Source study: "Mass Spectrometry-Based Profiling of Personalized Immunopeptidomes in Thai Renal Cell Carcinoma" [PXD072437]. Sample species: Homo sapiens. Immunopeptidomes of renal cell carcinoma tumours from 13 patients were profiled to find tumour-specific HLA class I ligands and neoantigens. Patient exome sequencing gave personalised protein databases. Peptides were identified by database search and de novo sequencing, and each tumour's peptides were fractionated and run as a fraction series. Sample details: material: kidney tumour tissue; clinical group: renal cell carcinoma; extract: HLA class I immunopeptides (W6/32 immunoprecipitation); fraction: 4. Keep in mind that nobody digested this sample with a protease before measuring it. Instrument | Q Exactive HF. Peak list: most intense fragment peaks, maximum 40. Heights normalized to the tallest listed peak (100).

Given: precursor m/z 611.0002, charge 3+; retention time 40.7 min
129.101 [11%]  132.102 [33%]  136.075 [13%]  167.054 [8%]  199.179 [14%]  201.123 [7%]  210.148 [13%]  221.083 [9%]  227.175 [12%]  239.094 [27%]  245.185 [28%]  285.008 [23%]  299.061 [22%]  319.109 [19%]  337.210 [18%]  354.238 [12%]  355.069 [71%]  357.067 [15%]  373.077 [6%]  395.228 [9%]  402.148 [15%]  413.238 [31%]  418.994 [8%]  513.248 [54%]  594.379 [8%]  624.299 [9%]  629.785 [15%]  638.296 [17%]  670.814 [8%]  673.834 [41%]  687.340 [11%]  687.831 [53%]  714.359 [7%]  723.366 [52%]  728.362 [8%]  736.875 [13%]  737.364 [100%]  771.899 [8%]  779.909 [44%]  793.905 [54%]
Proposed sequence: EYARRHPDYSVVLLL [90%]
Modified residues: none
Monoisotopic mass: 1829.9788 Da
Explained intensity: 42%
From protein: Albumin (ALB, P02768)
Location: 357-371
Peak assignments:
132.102: y1+
136.075: imm Y
227.175: y2-H2O+
245.185: y2+
513.248: b8++
629.785: b10-NH3++
638.296: b10++
687.831: b11++
728.362: b12-H2O++
737.364: b12++
793.905: b13++